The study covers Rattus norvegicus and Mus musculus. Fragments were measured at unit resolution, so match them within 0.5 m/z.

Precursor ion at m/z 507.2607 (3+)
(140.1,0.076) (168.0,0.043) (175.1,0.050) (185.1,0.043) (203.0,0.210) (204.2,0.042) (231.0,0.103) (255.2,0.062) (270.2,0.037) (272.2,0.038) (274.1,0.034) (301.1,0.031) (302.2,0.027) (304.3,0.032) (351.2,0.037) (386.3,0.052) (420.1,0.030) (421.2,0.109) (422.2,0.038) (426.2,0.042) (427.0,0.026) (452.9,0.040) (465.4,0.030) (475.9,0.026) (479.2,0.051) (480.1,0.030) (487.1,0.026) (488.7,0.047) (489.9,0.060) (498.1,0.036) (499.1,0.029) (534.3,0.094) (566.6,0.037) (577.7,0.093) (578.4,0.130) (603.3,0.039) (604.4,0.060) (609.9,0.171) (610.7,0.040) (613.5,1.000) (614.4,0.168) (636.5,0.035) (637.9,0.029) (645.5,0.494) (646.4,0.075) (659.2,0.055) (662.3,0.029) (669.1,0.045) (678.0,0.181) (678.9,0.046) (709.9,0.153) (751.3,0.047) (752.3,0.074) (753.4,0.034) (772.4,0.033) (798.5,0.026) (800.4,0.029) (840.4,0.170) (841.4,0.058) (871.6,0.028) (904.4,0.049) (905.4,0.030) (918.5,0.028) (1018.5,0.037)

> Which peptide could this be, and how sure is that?
TEASARPGFLAM(ox)PR
Est. probability: 0.99

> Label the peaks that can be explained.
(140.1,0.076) [n/a] (168.0,0.043) [n/a] (175.1,0.050) [y1] (185.1,0.043) [n/a] (203.0,0.210) [a2] (204.2,0.042) [n/a] (231.0,0.103) [b2] (255.2,0.062) [n/a] (270.2,0.037) [n/a] (272.2,0.038) [y2] (274.1,0.034) [a3] (301.1,0.031) [n/a] (302.2,0.027) [n/a] (304.3,0.032) [n/a] (351.2,0.037) [n/a] (386.3,0.052) [n/a] (420.1,0.030) [n/a] (421.2,0.109) [n/a] (422.2,0.038) [n/a] (426.2,0.042) [n/a] (427.0,0.026) [n/a] (452.9,0.040) [y8++] (465.4,0.030) [n/a] (475.9,0.026) [n/a] (479.2,0.051) [n/a] (480.1,0.030) [n/a] (487.1,0.026) [n/a] (488.7,0.047) [n/a] (489.9,0.060) [n/a] (498.1,0.036) [n/a] (499.1,0.029) [n/a] (534.3,0.094) [n/a] (566.6,0.037) [n/a] (577.7,0.093) [n/a] (578.4,0.130) [n/a] (603.3,0.039) [y5] (604.4,0.060) [n/a] (609.9,0.171) [y11++] (610.7,0.040) [n/a] (613.5,1.000) [n/a] (614.4,0.168) [n/a] (636.5,0.035) [n/a] (637.9,0.029) [n/a] (645.5,0.494) [y12++] (646.4,0.075) [n/a] (659.2,0.055) [n/a] (662.3,0.029) [n/a] (669.1,0.045) [n/a] (678.0,0.181) [n/a] (678.9,0.046) [n/a] (709.9,0.153) [y13++] (751.3,0.047) [n/a] (752.3,0.074) [n/a] (753.4,0.034) [n/a] (772.4,0.033) [n/a] (798.5,0.026) [n/a] (800.4,0.029) [n/a] (840.4,0.170) [n/a] (841.4,0.058) [n/a] (871.6,0.028) [n/a] (904.4,0.049) [y8] (905.4,0.030) [y8 isotope] (918.5,0.028) [n/a] (1018.5,0.037) [n/a]

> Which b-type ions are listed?
b2.